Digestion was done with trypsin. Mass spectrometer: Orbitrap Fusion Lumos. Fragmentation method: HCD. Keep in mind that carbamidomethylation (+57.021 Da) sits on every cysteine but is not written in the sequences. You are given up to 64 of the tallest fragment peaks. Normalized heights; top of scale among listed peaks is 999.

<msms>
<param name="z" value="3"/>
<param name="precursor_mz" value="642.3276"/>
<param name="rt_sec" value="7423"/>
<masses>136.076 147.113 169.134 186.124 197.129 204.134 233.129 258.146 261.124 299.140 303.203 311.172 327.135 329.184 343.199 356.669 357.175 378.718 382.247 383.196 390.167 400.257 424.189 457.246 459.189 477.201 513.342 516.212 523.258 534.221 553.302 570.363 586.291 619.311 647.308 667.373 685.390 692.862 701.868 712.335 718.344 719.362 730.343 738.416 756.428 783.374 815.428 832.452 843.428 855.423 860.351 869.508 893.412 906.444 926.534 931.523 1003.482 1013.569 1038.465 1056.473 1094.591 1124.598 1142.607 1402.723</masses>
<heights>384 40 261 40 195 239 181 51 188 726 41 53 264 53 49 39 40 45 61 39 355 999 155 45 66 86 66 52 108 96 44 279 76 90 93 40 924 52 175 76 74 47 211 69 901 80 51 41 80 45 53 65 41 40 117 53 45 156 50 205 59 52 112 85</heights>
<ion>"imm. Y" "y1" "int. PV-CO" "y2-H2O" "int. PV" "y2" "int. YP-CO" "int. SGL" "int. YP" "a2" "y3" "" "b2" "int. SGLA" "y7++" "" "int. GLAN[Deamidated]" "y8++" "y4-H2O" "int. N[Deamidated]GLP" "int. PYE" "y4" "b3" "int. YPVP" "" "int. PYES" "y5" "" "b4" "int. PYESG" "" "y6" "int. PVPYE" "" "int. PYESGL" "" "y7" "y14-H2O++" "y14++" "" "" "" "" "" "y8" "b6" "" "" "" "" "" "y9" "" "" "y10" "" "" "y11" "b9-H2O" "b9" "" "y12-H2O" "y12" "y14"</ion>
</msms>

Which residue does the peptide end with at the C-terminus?
Lysine, i.e. K.

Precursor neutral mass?
M = (m/z − 1.00728) × 3 = 1923.961 Da.

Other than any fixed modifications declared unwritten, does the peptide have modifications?
Yes, the peptide bears deamidation on N12.

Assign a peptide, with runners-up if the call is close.
- YYPVPYESGLAN[Deamidated]GLPVGK | 0.99